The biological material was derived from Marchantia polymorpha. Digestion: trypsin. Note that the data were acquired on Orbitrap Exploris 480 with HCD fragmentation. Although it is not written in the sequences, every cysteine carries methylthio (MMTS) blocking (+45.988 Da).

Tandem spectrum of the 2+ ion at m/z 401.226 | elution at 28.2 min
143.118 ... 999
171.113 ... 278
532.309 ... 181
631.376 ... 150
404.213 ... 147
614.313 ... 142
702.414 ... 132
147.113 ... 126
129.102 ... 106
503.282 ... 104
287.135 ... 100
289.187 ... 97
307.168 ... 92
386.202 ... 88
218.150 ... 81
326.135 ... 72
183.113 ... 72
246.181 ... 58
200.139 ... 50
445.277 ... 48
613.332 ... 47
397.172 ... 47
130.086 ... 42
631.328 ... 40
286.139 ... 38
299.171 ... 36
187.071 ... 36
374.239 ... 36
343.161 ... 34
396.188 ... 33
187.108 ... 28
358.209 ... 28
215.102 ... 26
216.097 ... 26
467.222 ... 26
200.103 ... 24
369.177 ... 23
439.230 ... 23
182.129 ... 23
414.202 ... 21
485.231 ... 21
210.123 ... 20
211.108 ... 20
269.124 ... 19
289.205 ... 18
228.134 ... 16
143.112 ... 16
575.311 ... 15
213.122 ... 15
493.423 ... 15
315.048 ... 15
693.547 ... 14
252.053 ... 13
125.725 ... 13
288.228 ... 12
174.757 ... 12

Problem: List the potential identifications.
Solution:
- GIQVDAAK	99%

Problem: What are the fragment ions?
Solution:
y1-H2O: 129.102
y1-NH3: 130.086
a2: 143.118
y1: 147.113
b2: 171.113
internal-DA: 187.071
internal-VD-CO: 187.108
y2-H2O: 200.139
internal-VD: 215.102
y2: 218.150
internal-QV: 228.134
internal-VDA: 286.139
y3: 289.187
b3: 299.171
y6-H2O 2+: 307.168
internal-QVD: 343.161
y4-H2O: 386.202
y4: 404.213
y5: 503.282
y6-H2O: 613.332
y6-NH3: 614.313

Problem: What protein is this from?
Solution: Dihydrolipoyl dehydrogenase (AXG93_369s1030, A0A176VSI1), residues 161 to 168.

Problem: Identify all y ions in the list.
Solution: y1, y2, y3, y4 and y5.

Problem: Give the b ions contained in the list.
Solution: b2 and b3.